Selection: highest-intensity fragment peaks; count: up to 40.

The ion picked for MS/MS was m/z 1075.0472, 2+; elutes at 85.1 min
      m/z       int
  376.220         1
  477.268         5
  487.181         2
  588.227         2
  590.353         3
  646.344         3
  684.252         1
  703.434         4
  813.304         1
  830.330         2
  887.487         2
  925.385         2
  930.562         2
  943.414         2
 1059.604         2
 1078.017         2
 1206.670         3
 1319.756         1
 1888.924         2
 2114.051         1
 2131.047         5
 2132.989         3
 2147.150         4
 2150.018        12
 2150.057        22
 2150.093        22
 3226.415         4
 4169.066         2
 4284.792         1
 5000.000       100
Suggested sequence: DQNETNQLFENILLTQTK, probability 99%
Modified residues: none
Molecular formula: C92H149N25O34
Share of listed intensity explained: 14%
Cleavages seen: 10 of 17
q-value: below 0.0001
Observed mass: 2148.080 Da
Peak assignments: 477.268 y4, 703.434 y6, 590.353 y5, 1206.670 y10, 943.414 b8, 830.330 b7, 1059.604 y9, 930.562 y8, 588.227 b5, 487.181 b4, 376.220 y3, 813.304 b7-NH3, 684.252 b6-H2O, 1319.756 y11

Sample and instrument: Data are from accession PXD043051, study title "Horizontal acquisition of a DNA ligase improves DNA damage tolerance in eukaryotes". Sample from Adineta vaga. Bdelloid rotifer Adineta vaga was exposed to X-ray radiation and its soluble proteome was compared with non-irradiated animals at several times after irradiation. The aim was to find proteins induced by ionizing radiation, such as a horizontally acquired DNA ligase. Recorded for this sample: material: whole animal soluble protein extract. The protease here was trypsin. Tandem mass spectra were obtained on timsTOF Pro.